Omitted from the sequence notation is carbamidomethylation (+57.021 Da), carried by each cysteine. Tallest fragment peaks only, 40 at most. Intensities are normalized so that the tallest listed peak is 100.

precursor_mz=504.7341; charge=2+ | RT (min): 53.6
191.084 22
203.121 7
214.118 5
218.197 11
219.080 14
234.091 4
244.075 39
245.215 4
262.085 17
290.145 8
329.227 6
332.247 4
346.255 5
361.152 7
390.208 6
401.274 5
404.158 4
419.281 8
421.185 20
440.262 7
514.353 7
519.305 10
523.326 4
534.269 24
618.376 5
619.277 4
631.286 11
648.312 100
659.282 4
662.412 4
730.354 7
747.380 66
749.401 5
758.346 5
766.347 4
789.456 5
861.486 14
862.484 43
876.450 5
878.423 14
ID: (carb)-SMVNLMDR, very strong
Theoretical neutral mass: 1007.4528 Da | Matched intensity: 60% | Protein match: Calpain-1 catalytic subunit (CAPN1, P07384) | Position in protein: 592-599 | Precursor neutral mass: 1007.454 Da | Order not fixed by the main ion series: D7-R8
Annotated peaks: 214.118: int VN; 234.091: a2; 244.075: b2-H2O; 262.085: b2; 290.145: y2; 361.152: b3; 404.158: y3-NH3; 421.185: y3; 534.269: y4; 631.286: y5-NH3; 648.312: y5; 730.354: y6-NH3; 747.380: y6; 878.423: y7

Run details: The sample derives from Homo sapiens. Recorded for this sample: strain: BT-474; material: cultured breast cancer cells; extract: full proteome, hydrophilic strong anion exchange fractionation; fraction: 5. Digest: trypsin. Acquired with HCD fragmentation.